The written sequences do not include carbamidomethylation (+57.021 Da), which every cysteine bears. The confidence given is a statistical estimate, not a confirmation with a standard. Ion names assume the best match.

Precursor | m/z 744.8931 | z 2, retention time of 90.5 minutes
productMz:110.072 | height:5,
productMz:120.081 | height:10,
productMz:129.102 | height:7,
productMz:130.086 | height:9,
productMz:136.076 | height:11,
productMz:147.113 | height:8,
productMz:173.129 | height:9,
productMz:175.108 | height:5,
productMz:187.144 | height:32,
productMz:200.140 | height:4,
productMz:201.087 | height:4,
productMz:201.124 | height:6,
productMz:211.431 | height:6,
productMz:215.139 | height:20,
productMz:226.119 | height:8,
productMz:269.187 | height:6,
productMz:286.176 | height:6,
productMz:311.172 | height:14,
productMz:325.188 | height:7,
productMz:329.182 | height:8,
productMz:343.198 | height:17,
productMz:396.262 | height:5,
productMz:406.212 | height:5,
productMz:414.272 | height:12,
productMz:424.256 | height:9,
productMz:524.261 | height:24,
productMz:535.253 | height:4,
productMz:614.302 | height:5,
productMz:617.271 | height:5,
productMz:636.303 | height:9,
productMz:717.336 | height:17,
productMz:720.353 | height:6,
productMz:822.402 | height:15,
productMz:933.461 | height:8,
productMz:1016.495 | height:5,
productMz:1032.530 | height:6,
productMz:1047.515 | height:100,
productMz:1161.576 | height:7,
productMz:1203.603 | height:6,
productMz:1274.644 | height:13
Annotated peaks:
y1 +K: 147.11
y3 +CV: 406.21
y4 +E: 535.25
y5 +T: 636.30
y7 +SV: 822.40
y9 +PQ: 1047.52
y9²⁺: 524.26
y11 +GV: 1203.60
y12 +A: 1274.64
b2 +TI: 215.14
b3 +A: 286.18
b4 +G: 343.20
y1-H2O: 129.10
y1-NH3: 130.09
b4-H2O: 325.19
b5-H2O: 424.26
a2: 187.14
internal-VT-CO: 173.13
internal-VT: 201.12
internal-PQ: 226.12
Best candidate: TIAGVPQSVTECVK
Conf.: 99%
Modifications: only the fixed ones
Formula: C63H109N17O22S
Error: +4.2 ppm
Intensity explained: 68%
Taxon: Homo sapiens
Precursor neutral mass: 1487.772 Da
Residues the ladder does not order: T1-I2, P6-Q7, S8-V9, C12-V13

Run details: Sampled organism(s): Homo sapiens. Conditions of this sample: material: stimulated saliva; extract: LysC and trypsin digest; method: nano-LC C18 reversed phase, Q Exactive HF, top12 DDA HCD. These are HCD spectra.